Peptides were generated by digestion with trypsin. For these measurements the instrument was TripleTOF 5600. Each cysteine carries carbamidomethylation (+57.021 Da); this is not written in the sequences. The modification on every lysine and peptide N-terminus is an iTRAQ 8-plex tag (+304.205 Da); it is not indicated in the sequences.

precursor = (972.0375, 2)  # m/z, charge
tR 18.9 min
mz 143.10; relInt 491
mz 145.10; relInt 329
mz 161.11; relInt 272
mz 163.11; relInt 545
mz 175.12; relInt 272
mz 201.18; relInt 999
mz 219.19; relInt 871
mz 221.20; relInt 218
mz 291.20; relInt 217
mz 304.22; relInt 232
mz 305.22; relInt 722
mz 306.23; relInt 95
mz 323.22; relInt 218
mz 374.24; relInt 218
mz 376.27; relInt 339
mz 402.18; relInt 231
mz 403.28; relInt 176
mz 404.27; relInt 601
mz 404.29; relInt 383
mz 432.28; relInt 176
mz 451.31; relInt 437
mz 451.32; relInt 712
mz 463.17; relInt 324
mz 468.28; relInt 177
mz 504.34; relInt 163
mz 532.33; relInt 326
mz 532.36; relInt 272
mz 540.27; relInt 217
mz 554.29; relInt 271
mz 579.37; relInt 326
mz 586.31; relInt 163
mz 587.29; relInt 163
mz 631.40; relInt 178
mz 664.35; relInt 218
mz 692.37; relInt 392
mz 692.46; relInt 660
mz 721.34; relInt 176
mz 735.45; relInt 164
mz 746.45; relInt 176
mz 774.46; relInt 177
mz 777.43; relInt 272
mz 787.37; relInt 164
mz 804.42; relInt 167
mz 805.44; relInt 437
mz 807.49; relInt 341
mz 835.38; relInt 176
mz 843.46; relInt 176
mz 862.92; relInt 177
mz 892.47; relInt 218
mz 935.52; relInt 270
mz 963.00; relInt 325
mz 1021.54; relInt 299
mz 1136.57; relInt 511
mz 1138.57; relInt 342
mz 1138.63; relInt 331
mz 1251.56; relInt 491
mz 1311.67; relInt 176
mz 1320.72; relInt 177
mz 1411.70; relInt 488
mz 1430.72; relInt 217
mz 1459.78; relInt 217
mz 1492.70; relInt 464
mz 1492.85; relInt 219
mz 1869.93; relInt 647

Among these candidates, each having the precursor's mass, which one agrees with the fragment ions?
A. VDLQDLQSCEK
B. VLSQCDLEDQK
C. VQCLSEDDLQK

Selected: C, VQCLSEDDLQK.

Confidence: 99%
Peak labels: int. QCL 402.18, y1 451.32, a2 504.34, b2 532.33, y2 579.37, b3 692.37, y3 692.46, b4 805.44, y4 807.49, b5 892.47, precursor-H2O^2+ 963.00, b6 1021.54, b7 1136.57, y7 1138.57, b8 1251.56, y9 1411.70, b10 1492.70